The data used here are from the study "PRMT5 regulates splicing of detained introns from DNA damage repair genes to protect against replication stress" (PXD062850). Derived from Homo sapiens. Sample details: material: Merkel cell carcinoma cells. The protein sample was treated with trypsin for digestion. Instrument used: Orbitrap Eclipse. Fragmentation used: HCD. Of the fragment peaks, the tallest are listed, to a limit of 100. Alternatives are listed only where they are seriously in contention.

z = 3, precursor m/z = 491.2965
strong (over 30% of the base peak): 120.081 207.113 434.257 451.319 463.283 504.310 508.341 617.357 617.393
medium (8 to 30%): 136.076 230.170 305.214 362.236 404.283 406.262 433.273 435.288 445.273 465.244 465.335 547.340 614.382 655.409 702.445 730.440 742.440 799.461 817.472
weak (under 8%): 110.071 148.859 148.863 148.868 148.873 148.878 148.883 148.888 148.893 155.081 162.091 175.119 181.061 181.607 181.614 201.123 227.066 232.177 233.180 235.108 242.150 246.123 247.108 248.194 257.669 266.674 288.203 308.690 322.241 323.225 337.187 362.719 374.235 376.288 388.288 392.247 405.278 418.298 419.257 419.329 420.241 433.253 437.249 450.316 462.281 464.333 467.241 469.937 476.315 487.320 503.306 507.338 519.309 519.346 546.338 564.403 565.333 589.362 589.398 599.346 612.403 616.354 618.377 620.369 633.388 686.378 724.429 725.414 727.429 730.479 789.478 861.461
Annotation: 451.32: y1 +K[+304.2071] | 508.34: y2 +G | 655.41: y3 +F | 742.44: y4 +S | 362.24: b1 +[+304.2071]-G | 463.28: b2 +T | 617.36: b4 +PG | 730.44: b5 +L | 817.47: b6 +S | 724.43: y4-H2O | 725.41: y4-NH3 | 362.72: y4-H2O²⁺ | 419.26: y5-H2O²⁺ | 445.27: b2-H2O | 599.35: b4-H2O | 799.46: b6-H2O | 435.29: a2 | 589.36: a4 | 702.45: a5 | 789.48: a6 | 155.08: internal-PG | 201.12: internal-LS | 207.11: internal-SF-CO | 235.11: internal-SF | 120.08: imm(F) | 305.21: cleaved tag
Putative peptide: [+304.2071]-GTPGLSFGK[+304.2071], probability 99%
Mods: a TMTpro tag on the N-terminus and a TMTpro tag on K9
Elemental formula: C55[13C]14H112N12[15N]4O18
Calculated mass: 1470.8692 Da
Error: -1.0 ppm
Matched intensity: 55%
Cleavages seen: 7 of 8
Observed mass: 1470.868 Da
Residues whose order the peaks leave open: P3-G4